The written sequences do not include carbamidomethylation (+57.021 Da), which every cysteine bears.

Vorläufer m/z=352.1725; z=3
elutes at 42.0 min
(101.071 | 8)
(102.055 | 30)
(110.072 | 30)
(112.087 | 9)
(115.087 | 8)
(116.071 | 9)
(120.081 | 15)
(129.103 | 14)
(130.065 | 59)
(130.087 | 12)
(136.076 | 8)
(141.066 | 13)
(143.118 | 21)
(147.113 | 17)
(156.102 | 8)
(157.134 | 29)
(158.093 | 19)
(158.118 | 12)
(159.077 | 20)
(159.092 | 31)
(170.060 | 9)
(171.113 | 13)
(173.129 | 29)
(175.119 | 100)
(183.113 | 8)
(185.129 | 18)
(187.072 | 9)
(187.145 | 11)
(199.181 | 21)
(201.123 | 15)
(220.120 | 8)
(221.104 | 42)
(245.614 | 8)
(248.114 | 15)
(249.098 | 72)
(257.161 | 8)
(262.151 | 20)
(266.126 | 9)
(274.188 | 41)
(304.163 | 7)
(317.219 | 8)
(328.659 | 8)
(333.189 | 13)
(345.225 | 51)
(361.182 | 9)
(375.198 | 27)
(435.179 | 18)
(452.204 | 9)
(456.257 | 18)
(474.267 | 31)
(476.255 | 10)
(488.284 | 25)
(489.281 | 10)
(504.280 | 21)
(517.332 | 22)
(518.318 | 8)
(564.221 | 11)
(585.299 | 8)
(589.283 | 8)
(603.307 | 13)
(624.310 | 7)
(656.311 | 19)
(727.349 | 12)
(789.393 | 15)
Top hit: QHWEEAVR, 99%
Elemental formula: C46H67N15O14
Explained intensity: 48%
Bond coverage: 6 of 7
From protein: Exocyst complex component 3-like protein 4 (EXOC3L4, Q17RC7)
Neutral mass: 1053.496 Da
Marked peaks: a1+ at 101.071, Imm-E at 102.055, Imm-H at 110.072, Imm-R-NH3 at 112.087, internal AV-CO at 143.118, y1-NH3+ at 158.093, Imm-W at 159.092, internal AV at 171.113, y1+ at 175.119, b2-H2O+ at 248.114, b2-NH3+ at 249.098, y2-NH3+ at 257.161, b2+ at 266.126, y2+ at 274.188, y3+ at 345.225, b3-NH3+ at 435.179, b3+ at 452.204, y4-H2O+ at 456.257, y4+ at 474.267, b4-NH3+ at 564.221, y5-H2O+ at 585.299, y5+ at 603.307, y6+ at 789.393

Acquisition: organism=Homo sapiens. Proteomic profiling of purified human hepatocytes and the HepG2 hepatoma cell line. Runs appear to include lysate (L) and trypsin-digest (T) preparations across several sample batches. The sample: method: Q Exactive, LC-MS/MS. Proteins were cut into peptides with trypsin. Fragmentation was carried out by HCD.